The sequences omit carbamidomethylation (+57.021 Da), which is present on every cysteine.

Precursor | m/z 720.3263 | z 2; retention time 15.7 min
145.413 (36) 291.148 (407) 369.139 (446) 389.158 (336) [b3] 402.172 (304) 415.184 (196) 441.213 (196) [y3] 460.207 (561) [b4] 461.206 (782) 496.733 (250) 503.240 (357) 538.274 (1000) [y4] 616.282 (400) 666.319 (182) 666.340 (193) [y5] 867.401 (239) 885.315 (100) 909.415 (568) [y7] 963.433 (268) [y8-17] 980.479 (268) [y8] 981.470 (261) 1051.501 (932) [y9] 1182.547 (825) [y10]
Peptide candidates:
1) AWMAAQDQPHER, probability 99%
Mods: none
Error: -2.2 ppm
Bonds covered: 7 of 11
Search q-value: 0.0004
Observed mass: 1438.638 Da

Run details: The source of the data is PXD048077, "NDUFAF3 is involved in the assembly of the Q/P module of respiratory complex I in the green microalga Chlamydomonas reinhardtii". The sample was taken from Chlamydomonas reinhardtii. Protein digestion was performed with trypsin. Recorded on Q Exactive.